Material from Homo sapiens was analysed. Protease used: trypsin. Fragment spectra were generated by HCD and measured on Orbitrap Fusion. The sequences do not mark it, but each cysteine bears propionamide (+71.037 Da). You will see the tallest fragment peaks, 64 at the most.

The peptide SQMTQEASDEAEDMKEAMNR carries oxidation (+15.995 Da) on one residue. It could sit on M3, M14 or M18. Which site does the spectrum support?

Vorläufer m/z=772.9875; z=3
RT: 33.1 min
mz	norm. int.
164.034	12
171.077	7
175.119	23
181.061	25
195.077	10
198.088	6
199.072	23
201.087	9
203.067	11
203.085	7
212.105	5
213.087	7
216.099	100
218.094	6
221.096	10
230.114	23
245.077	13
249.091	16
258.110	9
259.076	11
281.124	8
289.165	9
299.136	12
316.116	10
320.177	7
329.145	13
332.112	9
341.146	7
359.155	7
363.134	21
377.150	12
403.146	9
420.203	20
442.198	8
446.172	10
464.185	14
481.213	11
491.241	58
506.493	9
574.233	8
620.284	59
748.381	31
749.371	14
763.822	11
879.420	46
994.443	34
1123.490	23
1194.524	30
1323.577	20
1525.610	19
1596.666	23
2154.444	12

M3 is the site: SQM(+15.99)TQEASDEAEDMKEAMNR. M3 accounts for y7 at 879.420, y8 at 994.443 and y10 at 1194.524, which M14 cannot do. Ion(s) y4 at 491.241, y5 at 620.284 and y7 at 879.420: match for M3, no match for M18.

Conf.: very high, 99%
Ions assigned: 175.119 y1 | 289.165 y2 | 420.203 y3 | 491.241 y4 | 620.284 y5 | 748.381 y6 | 879.420 y7 | 994.443 y8 | 1123.490 y9 | 1194.524 y10 | 1323.577 y11 | 1596.666 y14 | 216.099 b2 | 363.134 b3 | 464.185 b4 | 198.088 b2-H2O | 199.072 b2-NH3 | 299.136 b3-CH4SO | 446.172 b4-H2O | 574.233 b5-H2O | 201.087 int(EA) | 203.067 int(SD) | 203.085 int(AM) | 212.105 int(TQ-H2O) | 221.096 int(M(+15.99)T-CO) | 230.114 int(TQ) | 245.077 int(DE) | 249.091 int(M(+15.99)T) | 258.110 int(QE) | 316.116 int(DEA) | 329.145 int(QEA) | 332.112 int(SDE) | 341.146 int(TQE-H2O) | 359.155 int(TQE) | 377.150 int(QM(+15.99)T) | 403.146 int(EASD)